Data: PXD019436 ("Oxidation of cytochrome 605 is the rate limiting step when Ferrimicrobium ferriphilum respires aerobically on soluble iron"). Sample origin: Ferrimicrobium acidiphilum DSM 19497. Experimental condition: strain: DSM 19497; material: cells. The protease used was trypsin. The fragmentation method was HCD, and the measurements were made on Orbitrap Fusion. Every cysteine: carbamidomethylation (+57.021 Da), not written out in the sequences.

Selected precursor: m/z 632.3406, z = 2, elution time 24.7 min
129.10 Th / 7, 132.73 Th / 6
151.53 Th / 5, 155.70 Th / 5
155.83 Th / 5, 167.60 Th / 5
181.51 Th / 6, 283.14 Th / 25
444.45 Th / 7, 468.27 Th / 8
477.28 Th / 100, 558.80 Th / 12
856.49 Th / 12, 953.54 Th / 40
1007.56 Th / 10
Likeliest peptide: FYPPDREVLK (90%)
Elemental formula: C60H90N14O16
Share of listed intensity explained: 80%
Backbone bonds with an ion: 3 of 9
From protein: Energy-dependent translational throttle protein EttA (ettA, A0A0D8FU70)
Species: Ferrimicrobium acidiphilum
Measured neutral mass: 1262.667 Da
Order not shown by the fragments: P4-K10
Peaks accounted for: 856.49 y7; 953.54 y8; 477.28 y8++; 558.80 y9++; 129.10 y1-H2O; 468.27 y8-H2O++; 283.14 a2